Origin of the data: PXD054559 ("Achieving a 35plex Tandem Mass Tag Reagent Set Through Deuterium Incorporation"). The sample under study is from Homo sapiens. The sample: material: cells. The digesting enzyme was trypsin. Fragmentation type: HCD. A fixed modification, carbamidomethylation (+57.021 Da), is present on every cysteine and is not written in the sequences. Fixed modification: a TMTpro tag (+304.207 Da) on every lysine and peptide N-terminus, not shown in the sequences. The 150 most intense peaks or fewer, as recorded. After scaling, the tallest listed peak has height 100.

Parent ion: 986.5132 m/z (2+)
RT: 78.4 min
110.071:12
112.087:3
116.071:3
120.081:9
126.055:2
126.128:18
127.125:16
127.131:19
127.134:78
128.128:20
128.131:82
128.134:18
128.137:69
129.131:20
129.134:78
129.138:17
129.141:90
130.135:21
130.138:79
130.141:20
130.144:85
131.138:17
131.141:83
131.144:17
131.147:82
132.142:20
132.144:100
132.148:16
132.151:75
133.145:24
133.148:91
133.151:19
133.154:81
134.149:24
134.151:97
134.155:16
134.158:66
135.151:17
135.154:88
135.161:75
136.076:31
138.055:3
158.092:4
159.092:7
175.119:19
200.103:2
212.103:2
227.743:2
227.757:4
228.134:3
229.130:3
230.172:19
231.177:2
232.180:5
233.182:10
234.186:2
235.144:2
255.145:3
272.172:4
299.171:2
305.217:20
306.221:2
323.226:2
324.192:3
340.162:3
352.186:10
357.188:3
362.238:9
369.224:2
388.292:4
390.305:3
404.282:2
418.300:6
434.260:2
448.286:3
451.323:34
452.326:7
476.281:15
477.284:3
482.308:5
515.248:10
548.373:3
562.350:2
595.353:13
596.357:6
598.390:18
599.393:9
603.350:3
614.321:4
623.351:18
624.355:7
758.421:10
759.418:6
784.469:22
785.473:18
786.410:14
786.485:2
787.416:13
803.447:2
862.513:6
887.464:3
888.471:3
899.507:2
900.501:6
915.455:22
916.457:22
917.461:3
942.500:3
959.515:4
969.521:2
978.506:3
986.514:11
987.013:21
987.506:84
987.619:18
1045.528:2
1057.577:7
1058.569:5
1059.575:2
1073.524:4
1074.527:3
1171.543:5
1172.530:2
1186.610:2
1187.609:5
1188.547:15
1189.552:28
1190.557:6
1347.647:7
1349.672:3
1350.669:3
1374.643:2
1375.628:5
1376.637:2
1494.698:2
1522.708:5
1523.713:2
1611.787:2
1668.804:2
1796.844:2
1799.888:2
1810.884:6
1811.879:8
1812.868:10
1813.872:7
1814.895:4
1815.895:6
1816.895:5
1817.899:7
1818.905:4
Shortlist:
* GNFYEASDWFK - 0.99
PTMs: only the fixed ones; Precursor mass error: +4.8 ppm; Bonds covered: 9 of 10; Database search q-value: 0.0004; From protein: RNA polymerase-associated protein CTR9 homolog (CTR9, Q6PD62); Neutral mass: 1971.012 Da; Residues the ladder does not order: A6-S7
Peaks accounted for: 132.14 tag reporter, 134.15 tag reporter, 133.15 tag reporter, 129.14 tag reporter, 135.15 tag reporter, 130.14 tag reporter, 131.14 tag reporter, 131.15 tag reporter, 128.13 tag reporter, 133.15 tag reporter, 130.14 tag reporter, 127.13 tag reporter, 129.13 tag reporter, 132.15 tag reporter, 135.16 tag reporter, 128.14 tag reporter, 134.16 tag reporter, 451.32 y1, 136.08 imm(Y), 133.15 tag reporter, 134.15 tag reporter, 916.46 b5 isotope, 915.46 b5, 784.47 y3, 130.14 tag reporter, 987.01 precursor 2+ isotope, 129.13 tag reporter, 132.14 tag reporter, 128.13 tag reporter, 305.22 tag ion, 130.14 tag reporter, 133.15 tag reporter, 127.13 tag reporter, 623.35 b3, 126.13 tag reporter, 785.47 y3 isotope, 598.39 y2, 128.13 tag reporter, 131.14 tag reporter, 135.15 tag reporter, 131.14 tag reporter, 129.14 tag reporter, 127.13 tag reporter, 132.15 tag reporter, 134.16 tag reporter, 1188.55 b8, 476.28 b2, 786.41 b4, 787.42 b4 isotope, 595.35 a3, 986.51 precursor 2+, 758.42 a4, 120.08 imm(F), 362.24 b1, 599.39 y2 isotope, 624.36 b3 isotope, 159.09 imm(W), 1057.58 y6, 452.33 y1 isotope, 759.42 a4 isotope, 596.36 a3 isotope, 1073.52 b7, 887.46 a5, 917.46 b5 2nd isotope, 888.47 a5 isotope, 1350.67 y8 isotope, 477.28 b2 isotope, 448.29 a2, 1074.53 b7 isotope, 1349.67 y8, 1374.64 b9, 899.51 y4, 306.22 tag ion isotope, 1186.61 y7, 1045.53 a7